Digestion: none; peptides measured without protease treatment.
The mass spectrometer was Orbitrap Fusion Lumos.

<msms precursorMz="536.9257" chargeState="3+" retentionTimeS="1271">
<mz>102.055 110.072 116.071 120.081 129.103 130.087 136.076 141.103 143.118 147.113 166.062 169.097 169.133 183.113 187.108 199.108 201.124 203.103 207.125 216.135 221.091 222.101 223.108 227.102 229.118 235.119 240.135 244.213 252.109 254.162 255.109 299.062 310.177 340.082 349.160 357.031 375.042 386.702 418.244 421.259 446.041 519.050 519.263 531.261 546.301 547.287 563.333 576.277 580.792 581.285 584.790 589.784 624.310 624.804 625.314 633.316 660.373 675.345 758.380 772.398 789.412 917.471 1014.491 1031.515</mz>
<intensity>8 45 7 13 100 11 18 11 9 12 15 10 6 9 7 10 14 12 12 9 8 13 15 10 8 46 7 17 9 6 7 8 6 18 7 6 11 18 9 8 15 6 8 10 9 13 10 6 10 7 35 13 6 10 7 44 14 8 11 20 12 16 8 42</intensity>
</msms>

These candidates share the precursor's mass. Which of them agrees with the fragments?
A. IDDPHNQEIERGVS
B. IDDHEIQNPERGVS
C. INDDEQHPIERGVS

Result: A, IDDPHNQEIERGVS. b and y ions matched to peaks: 9 for A, 5 for B and 3 for C.

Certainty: 99%
Interpreted peaks:
E immonium 102.055
H immonium 110.072
y2-H2O 187.108
a2 201.124
b2 229.118
internal-PHN 349.160
y4 418.244
y5 547.287
y10-NH3++ 576.277
y10++ 584.790
y11-H2O++ 624.310
y11-NH3++ 624.804
y11++ 633.316
y6 660.373
y7 789.412
y8 917.471
y9-NH3 1014.491
y9 1031.515